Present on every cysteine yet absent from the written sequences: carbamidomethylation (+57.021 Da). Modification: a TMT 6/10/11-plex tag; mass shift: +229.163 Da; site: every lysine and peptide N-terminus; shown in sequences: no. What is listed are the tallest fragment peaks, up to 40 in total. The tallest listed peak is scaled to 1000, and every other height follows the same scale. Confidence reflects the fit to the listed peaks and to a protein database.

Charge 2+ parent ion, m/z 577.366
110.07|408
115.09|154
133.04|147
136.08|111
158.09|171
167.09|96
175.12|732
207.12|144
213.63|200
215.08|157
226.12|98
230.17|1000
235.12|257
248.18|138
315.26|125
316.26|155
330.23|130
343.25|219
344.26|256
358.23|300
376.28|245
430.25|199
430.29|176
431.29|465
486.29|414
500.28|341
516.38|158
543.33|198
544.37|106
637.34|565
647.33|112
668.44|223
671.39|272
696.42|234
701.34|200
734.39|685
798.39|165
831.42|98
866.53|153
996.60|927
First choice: QQPIIGIR
Estimated confidence: 95%
Chemical formula: C49[13C]4H93N14[15N]O13; Calculated mass: 1152.7182 Da; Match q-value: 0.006; Protein match: E3 ubiquitin-protein ligase MIB1 (MIB1, Q86YT6); Protein's organism: Homo sapiens; Stretches of unproven order: P3-I4, I5-G6
Interpreted peaks:
mz,ion
158.09,y1-NH3+
175.12,y1+
230.17,cleaved tag
330.23,a1+
358.23,b1+
486.29,b2+
668.44,y6+
696.42,b4+
866.53,b6+

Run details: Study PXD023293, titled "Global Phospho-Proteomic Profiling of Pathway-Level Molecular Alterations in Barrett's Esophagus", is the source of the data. Sample from Homo sapiens. Experimental condition: material: esophageal biopsy; multiplexed: Barrett's esophagus, paired adjacent normal and non-Barrett's control biopsies. Digestion: trypsin. Analysis was carried out on Q Exactive HF-X. The software merged each recognised isotope cluster into one peak at charge 1.